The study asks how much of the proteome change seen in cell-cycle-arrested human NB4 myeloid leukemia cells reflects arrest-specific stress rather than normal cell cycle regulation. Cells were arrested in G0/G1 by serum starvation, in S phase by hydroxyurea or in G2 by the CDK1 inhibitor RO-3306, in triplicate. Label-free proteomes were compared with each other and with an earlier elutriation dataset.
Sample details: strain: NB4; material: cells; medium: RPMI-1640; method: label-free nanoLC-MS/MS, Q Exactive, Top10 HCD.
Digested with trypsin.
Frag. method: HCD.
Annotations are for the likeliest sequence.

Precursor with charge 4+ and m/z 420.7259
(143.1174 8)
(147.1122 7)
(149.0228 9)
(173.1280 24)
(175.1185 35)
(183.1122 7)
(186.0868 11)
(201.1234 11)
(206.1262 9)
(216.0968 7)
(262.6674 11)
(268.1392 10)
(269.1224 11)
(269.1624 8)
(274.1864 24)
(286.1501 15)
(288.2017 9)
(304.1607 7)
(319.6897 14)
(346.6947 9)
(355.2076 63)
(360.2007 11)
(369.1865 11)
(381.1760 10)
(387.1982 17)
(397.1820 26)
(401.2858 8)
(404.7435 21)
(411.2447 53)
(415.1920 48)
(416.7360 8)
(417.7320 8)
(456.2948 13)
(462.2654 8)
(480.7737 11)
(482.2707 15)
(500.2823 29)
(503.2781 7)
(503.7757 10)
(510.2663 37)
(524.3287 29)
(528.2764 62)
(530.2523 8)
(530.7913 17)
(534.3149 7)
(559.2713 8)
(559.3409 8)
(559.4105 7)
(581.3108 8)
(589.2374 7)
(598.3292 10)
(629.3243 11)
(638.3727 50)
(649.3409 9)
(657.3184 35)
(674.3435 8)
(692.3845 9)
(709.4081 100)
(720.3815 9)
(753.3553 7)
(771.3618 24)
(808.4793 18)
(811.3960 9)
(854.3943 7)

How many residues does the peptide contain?
The peptide has 14 residues.

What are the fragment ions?
175.1185 [y1+ +R] | 274.1864 [y2+ +V] | 411.2447 [y3+ +H] | 206.1262 [y3++] | 524.3287 [y4+ +L] | 262.6674 [y4++] | 638.3727 [y5+ +N] | 319.6897 [y5++] | 709.4081 [y6+ +A] | 355.2076 [y6++] | 808.4793 [y7+ +V] | 404.7435 [y7++] | 286.1501 [b2+ +ER] | 415.1920 [b3+ +E] | 528.2764 [b4+ +L] | 657.3184 [b5+ +Q[+0.9840]] | 771.3618 [b6+ +N] | 692.3845 [y6-NH3+] | 346.6947 [y6-NH3++] | 503.2781 [y9-H2O++] | 503.7757 [y9-NH3++] | 268.1392 [b2-H2O+] | 269.1224 [b2-NH3+] | 397.1820 [b3-H2O+] | 510.2663 [b4-H2O+] | 753.3553 [b6-H2O+] | 854.3943 [b7-H2O+] | 387.1982 [a3+] | 500.2823 [a4+] | 629.3243 [a5+] | 173.1280 [TV-CO internal] | 183.1122 [TV-H2O internal] | 186.0868 [AN internal] | 201.1234 [TV internal] | 216.0968 [NT internal]

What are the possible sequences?
ERELQ[+0.9840]NTVANLHVR
Conf.: fairly confident
Other contenders: ERELQN[+0.9840]TVANLHVR (doubtful)

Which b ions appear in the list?
b2, b3, b4, b5 and b6.

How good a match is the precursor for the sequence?
The computed m/z is 420.7260; the error is therefore -0.3 ppm.

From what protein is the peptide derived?
Secretory carrier-associated membrane protein 2 (SCAMP2, O15127), residues 103 to 116.

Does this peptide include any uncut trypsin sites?
missed=1; after R2.